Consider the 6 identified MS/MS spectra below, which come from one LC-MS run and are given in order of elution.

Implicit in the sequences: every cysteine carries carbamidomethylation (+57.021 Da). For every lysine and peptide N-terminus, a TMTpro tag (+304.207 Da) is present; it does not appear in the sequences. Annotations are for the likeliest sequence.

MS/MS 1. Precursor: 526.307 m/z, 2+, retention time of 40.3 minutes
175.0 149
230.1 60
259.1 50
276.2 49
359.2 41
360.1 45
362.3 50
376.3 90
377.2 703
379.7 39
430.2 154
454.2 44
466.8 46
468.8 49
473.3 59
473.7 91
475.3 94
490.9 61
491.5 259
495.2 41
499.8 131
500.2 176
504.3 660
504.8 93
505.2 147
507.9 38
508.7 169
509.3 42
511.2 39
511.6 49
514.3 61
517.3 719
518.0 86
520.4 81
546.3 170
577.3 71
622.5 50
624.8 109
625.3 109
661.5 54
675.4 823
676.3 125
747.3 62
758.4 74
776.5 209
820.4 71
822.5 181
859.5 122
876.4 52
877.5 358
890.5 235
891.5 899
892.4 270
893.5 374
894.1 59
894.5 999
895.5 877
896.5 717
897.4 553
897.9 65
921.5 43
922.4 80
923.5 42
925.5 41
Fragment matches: y_1+ = 175.0, y_2+ = 276.2, y_3+ = 377.2, y_5+ = 577.3, b_1+ = 362.3, b_2+ = 475.3, b_3+ = 546.3, b_4+ = 675.4, b_5+ = 776.5, b_6+ = 877.5, y_2-NH3+ = 259.1, y_3-H2O+ = 359.2, y_3-NH3+ = 360.1, b_5-H2O+ = 758.4, b_6-H2O+ = 859.5, precursor-H2O++ = 517.3, b_4+ isotope = 676.3
Likeliest peptide: GLAETTR
Assignment confidence: 0.99
Formula: C38[13C]7H79N11[15N]2O15

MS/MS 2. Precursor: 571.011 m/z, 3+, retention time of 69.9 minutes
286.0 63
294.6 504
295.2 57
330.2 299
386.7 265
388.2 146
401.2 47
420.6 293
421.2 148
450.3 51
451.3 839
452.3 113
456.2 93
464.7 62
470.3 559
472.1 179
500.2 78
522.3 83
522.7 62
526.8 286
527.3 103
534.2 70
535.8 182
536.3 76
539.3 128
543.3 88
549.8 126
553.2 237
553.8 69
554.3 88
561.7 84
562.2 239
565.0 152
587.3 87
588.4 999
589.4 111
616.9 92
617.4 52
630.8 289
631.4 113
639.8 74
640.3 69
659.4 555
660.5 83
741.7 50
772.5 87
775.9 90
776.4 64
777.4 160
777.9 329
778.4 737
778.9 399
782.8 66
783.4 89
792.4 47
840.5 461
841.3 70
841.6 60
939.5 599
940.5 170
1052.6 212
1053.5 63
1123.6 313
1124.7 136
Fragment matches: y_1+ = 451.3, y_2+ = 588.4, y_2++ = 294.6, y_3+ = 659.4, y_3++ = 330.2, y_4+ = 772.5, y_4++ = 386.7, y_6++ = 464.7, y_8++ = 587.3, b_2+ = 539.3, b_4+ = 783.4, b_5+ = 840.5, b_5++ = 420.6, b_6+ = 939.5, b_6++ = 470.3, b_7+ = 1052.6, b_7++ = 526.8, b_8+ = 1123.6, b_8++ = 562.2, b_9++ = 630.8, precursor-H2O+++ = 565.0, y_1+ isotope = 452.3, y_2+ isotope = 589.4, y_3+ isotope = 660.5, b_5+ isotope = 841.3, b_6+ isotope = 940.5, b_7+ isotope = 1053.5, b_8+ isotope = 1124.7
Likeliest peptide: AYPFGVIAHK
Assignment confidence: 0.99
Formula: C70[13C]14H129N15[15N]4O18

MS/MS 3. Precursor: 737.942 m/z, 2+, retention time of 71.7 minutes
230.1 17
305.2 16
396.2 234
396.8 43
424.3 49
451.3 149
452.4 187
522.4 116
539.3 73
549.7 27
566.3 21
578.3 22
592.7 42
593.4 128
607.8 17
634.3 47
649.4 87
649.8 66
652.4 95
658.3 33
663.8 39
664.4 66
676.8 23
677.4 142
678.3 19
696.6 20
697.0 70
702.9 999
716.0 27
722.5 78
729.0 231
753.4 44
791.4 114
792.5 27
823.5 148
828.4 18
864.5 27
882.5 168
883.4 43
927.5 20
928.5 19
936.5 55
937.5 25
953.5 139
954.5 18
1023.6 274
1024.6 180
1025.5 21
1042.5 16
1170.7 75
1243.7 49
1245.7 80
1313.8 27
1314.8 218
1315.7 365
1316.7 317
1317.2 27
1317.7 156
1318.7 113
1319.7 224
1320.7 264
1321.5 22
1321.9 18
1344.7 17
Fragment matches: y_1+ = 451.3, y_2+ = 522.4, y_3+ = 593.4, y_4+ = 722.5, y_5+ = 823.5, y_7+ = 1023.6, b_1+ = 452.4, b_2+ = 539.3, b_3+ = 652.4, b_4+ = 753.4, b_5+ = 882.5, b_6+ = 953.5, b_7+ = 1024.6, b_3-H2O+ = 634.3, b_5-H2O+ = 864.5, a_1+ = 424.3, precursor-H2O++ = 729.0, b_5+ isotope = 883.4, b_6+ isotope = 954.5, b_7+ isotope = 1025.5
Likeliest peptide: FSLTEAAK
Assignment confidence: 0.99
Formula: C55[13C]14H113N11[15N]4O19

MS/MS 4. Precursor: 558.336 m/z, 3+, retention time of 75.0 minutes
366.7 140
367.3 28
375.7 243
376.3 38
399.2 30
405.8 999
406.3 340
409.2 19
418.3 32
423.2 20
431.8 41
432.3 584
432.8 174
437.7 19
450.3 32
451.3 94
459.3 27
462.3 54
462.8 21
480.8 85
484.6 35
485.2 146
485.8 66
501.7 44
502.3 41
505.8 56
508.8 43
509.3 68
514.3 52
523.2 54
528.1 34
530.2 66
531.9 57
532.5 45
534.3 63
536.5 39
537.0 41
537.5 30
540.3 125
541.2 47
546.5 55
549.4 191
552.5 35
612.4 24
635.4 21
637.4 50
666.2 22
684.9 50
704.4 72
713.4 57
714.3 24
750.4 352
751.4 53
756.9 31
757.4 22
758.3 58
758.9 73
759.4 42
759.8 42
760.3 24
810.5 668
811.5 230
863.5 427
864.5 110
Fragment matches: y_7+ = 713.4, y_8+ = 810.5, y_8++ = 405.8, b_4+ = 637.4, b_5+ = 750.4, b_5++ = 375.7, b_6+ = 863.5, b_7++ = 480.8, y_7+ isotope = 714.3, b_5+ isotope = 751.4, y_8+ isotope = 811.5, b_6+ isotope = 864.5
Likeliest peptide: SGSTLLPPGATVLR
Assignment confidence: 0.90
Formula: C68[13C]7H130N18[15N]2O22

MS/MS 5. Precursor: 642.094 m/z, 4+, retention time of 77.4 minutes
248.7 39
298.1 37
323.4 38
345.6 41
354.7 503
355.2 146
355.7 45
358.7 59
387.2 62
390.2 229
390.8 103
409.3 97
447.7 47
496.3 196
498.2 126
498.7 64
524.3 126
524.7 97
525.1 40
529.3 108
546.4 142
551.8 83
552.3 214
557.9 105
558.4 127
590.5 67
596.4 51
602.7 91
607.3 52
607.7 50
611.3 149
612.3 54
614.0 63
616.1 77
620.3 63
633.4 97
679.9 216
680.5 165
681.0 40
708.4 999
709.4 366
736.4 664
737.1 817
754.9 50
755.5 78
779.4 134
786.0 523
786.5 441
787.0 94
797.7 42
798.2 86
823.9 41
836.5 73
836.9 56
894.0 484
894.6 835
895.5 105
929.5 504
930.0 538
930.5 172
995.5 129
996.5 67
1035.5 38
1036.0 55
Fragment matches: y_3+ = 409.3, y_4+ = 496.3, y_4++ = 248.7, y_5+ = 611.3, y_6+ = 708.4, y_6++ = 354.7, y_7+ = 779.4, y_7++ = 390.2, y_9+ = 995.5, y_14++ = 754.9, b_3+ = 546.4, b_8++ = 529.3, b_11++ = 679.9, b_12++ = 736.4, b_13++ = 786.0, b_14++ = 836.5, b_15++ = 894.0, b_16++ = 929.5, b_18++ = 1035.5, b_6-H2O+ = 755.5, y_5+ isotope = 612.3, y_6+ isotope = 709.4, y_9+ isotope = 996.5
Likeliest peptide: VAAVAGFHPGFIVTDAPDSPHR
Assignment confidence: 0.99
Formula: C111[13C]7H178N30[15N]2O32

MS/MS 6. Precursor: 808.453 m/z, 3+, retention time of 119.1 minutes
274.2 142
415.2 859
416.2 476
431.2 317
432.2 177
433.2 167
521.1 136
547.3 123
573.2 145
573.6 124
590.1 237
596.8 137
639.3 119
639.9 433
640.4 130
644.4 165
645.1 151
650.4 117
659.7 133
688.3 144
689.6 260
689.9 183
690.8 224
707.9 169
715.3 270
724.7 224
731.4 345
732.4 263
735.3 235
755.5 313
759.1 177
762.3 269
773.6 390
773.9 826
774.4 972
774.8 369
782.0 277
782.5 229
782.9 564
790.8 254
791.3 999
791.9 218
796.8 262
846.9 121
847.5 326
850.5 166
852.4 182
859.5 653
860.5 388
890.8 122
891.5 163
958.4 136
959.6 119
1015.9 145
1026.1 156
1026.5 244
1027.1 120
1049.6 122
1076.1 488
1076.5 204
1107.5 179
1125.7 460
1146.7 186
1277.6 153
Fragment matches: y_2+ = 274.2, y_5+ = 573.2, y_6+ = 644.4, y_7+ = 731.4, y_9+ = 859.5, y_10+ = 958.4, y_12+ = 1146.7, y_15++ = 715.3, b_5+ = 850.5, b_8+ = 1107.5, b_10+ = 1277.6, b_11++ = 689.9, b_13++ = 782.9, b_15++ = 846.9, b_16++ = 890.8, b_19++ = 1026.5, b_13-H2O++ = 773.9, y_9+ isotope = 860.5
Likeliest peptide: LIDFGSGIAVTSVGASAEAVVR
Assignment confidence: 0.90
Formula: C101[13C]7H180N26[15N]2O34

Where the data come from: Species: Streptomyces formicae. Sample conditions: material: whole-cell biomass; medium: SFM agar; time: 5 days growth. The protein sample was treated with trypsin for digestion. The spectra come from Orbitrap Eclipse, and fragmentation was by CID. Fragment tolerance: 0.5 m/z.